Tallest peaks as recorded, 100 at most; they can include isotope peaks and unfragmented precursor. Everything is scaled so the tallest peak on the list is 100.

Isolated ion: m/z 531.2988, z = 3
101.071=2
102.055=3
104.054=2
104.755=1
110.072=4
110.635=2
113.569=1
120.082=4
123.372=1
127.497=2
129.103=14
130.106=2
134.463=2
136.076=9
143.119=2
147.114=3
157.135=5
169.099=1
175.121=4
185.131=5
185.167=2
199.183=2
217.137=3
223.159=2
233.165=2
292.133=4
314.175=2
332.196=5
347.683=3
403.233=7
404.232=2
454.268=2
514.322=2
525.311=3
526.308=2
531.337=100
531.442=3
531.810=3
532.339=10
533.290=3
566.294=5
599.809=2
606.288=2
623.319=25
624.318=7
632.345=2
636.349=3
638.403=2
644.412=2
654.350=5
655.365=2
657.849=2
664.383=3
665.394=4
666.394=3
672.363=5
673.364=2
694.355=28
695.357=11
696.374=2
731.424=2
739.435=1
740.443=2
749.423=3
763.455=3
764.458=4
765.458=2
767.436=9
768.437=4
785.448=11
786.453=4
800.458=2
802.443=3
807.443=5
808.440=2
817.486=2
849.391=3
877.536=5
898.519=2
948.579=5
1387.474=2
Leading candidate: ETKLAELLAGYAGQK 0.99
PTMs: none; Chemical formula: C71H118N18O23; Calculated monoisotopic mass: 1590.8617 Da; Mass error: +8.1 ppm; Intensity explained: 46%; Backbone bonds with an ion: 8 of 14; Source protein: NADH-quinone oxidoreductase subunit E-like (DEACI_0616, A0A8S0WX46); Residues: 13-27; Residues the ladder does not order: E1-E6, G13-Q14
Peak identities: y1 at 147.114; y3 at 332.196; y4 at 403.233; y5 at 566.294; y6 at 623.319; y7 at 694.355; y7^2 at 347.683; y8 at 807.443; b6 at 672.363; b7 at 785.448; y1-18 at 129.103; y6-17 at 606.288; b4-18 at 454.268; b5-18 at 525.311; b6-18 at 654.350; b7-18 at 767.436; a1 at 102.055; int(LA-28) at 157.135; int(LA) at 185.131; int(AGY) at 292.133; int(LAE) at 314.175; imm. Q at 101.071; imm. Y at 136.076; y1-18 isotope at 130.106; y6 isotope at 624.318; b6 isotope at 673.364; y7 isotope at 695.357; b7-18 isotope at 768.437; b7 isotope at 786.453; y8 isotope at 808.440

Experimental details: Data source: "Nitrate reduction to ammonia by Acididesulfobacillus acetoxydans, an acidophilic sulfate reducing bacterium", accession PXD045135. The biological material was derived from Acididesulfobacillus acetoxydans. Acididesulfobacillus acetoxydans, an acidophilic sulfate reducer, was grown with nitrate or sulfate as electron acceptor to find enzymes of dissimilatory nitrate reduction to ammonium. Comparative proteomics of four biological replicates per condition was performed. The digesting enzyme was trypsin. Note that the data were acquired on Orbitrap Exploris 480 with HCD fragmentation.